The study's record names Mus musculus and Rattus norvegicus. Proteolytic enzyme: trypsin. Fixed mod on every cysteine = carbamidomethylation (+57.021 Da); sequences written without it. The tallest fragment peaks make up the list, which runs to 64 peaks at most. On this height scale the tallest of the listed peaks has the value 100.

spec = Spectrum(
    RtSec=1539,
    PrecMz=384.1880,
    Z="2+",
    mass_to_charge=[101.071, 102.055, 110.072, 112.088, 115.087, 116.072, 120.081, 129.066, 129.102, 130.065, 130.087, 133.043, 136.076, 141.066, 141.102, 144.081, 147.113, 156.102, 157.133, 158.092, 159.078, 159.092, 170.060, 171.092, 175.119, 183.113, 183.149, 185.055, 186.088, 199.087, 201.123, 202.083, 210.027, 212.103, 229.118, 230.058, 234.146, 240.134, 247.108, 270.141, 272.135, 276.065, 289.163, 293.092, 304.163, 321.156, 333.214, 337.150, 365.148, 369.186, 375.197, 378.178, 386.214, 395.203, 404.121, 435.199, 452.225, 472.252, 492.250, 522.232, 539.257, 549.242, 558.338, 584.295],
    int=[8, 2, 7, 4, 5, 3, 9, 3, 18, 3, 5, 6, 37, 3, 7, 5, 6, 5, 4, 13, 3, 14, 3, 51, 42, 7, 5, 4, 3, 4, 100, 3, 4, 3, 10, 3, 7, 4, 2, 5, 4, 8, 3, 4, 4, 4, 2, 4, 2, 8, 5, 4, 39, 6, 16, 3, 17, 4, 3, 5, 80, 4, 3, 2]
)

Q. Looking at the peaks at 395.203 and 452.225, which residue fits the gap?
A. gap=57.022; residue=glycine (G); residue mass=57.021

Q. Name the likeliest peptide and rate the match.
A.
- DLSGGYR 85%

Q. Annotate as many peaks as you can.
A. y1 (175.119); y3 (395.203); y4 (452.225); y5 (539.257); b2 (229.118); y1-NH3 (158.092); y2-NH3 (321.156); y3-NH3 (378.178); y4-NH3 (435.199); y5-NH3 (522.232); a2 (201.123); int(SGG) (202.083); int(SGGY) (365.148); Imm-R-NH3 (112.088); Imm-Y (136.076)

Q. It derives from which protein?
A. VPS10 domain-containing receptor SorCS2 (Sorcs2, Q9EPR5, Mus musculus), residues 314 to 320; the same sequence is also encoded elsewhere (other genes: 1).

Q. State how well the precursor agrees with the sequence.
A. Error +0.6 ppm vs. calculated m/z 384.1878.

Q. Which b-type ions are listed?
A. b2.